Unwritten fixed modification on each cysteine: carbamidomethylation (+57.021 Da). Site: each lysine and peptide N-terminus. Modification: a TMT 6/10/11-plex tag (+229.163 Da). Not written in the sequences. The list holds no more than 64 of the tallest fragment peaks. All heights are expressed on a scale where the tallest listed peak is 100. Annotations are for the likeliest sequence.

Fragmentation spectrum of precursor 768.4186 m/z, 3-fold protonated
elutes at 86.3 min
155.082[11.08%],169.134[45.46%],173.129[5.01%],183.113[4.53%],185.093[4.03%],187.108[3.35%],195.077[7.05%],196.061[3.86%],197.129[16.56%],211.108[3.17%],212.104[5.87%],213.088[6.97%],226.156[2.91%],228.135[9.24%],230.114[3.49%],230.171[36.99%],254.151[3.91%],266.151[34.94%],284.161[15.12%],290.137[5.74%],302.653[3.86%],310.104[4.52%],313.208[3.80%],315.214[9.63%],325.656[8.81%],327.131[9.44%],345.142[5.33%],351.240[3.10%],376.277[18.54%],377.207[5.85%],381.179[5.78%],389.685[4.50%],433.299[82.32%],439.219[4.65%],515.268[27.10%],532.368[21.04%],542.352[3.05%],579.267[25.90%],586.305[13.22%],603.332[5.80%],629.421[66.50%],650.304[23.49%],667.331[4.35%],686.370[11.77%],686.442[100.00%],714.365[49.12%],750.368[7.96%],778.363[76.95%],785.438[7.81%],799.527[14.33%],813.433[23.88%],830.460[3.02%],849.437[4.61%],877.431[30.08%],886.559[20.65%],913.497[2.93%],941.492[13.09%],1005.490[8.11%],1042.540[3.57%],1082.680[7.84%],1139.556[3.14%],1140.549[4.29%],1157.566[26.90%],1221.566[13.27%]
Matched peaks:
mz,ion
155.08,internal GP
169.13,internal PV-CO
185.09,internal DP-CO
187.11,internal VS
197.13,internal PV
212.10,internal QT-H2O
213.09,internal DP
228.14,internal QV
230.11,internal QT
230.17,cleaved tag
254.15,internal GPV
266.15,internal PVS-H2O
284.16,internal PVS
315.21,y4++
327.13,internal QTD-H2O
345.14,internal QTD
376.28,y1+
377.21,b1+
433.30,y2+
515.27,b3-CH4SO+
532.37,y3+
579.27,b3+
586.31,b4-CH4SO+
629.42,y4+
650.30,b4+
686.44,y5+
714.37,b5-CH4SO+
750.37,a5+
778.36,b5+
799.53,y6+
813.43,b6-CH4SO+
849.44,a6+
877.43,b6+
886.56,y7+
941.49,b7-CH4SO+
1005.49,b7+
1042.54,b8-CH4SO+
1082.68,y9+
1157.57,b9-CH4SO+
1221.57,b9+
Interpretation: M[Oxidation]SDAQVQTDPVSIGPVGK
Assignment confidence: 0.99
Next best: none close
Formula: C93[13C]8H169N23[15N]2O33S
Error: +4.1 ppm
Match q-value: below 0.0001
Species: Mus musculus
Order taken from the database: S2-D3, T8-D9, P10-V11

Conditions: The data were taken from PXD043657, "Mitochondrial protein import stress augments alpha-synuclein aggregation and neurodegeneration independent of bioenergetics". The sample material stems from Mus musculus. The sample: material: spinal cord, Triton X-100 insoluble fraction; extract: 0.5% Triton X-100 insoluble fraction. Digestion of the proteins employed trypsin. These spectra were measured on Orbitrap Fusion Lumos.